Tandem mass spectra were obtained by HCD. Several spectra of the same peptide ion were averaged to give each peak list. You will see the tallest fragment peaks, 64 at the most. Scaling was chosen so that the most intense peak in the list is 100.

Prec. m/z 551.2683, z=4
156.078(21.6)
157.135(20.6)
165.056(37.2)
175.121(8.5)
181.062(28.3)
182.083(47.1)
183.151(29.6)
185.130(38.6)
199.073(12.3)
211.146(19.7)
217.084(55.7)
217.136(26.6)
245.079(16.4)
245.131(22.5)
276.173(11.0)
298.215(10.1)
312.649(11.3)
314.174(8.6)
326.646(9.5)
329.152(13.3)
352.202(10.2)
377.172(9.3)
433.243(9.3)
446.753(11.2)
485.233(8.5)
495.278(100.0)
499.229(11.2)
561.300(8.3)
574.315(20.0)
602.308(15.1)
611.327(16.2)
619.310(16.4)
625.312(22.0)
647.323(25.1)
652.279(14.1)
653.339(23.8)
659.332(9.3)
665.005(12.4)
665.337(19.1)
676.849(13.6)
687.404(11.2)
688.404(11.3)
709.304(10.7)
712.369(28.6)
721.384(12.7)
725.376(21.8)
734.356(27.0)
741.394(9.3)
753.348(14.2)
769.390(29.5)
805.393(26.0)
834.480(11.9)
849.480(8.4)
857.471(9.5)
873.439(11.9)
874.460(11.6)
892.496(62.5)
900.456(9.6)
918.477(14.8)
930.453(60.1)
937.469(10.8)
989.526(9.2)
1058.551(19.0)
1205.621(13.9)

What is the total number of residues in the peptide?
The peptide is 18 residues long.

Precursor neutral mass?
Subtract 1.00728 from the m/z and multiply the result by 4: 2201.044 Da.

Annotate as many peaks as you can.
y1+ 182.08
y2+ 329.15
y6+ 873.44
y7+ 930.45
y8+ 1058.55
y9+ 1205.62
y10++ 676.85
y11++ 725.38
y16+++ 653.34
b2+ 245.08
b6+ 652.28
b6++ 326.65
b7++ 377.17
b9++ 499.23
b16++ 937.47
b16+++ 625.31
a2+ 217.08

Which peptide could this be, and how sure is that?
DEGGRHTPFFKGYRPQFY
Chance of being right: 99%

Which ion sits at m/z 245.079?
The identity of the m/z 245.079 peak is b2+: the first 2 residues (DE), charge 1+.

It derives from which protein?
Elongation factor Tu 2 (tufB, P0CE48), residues 315 to 332; the same sequence is also encoded elsewhere (other genes: 1).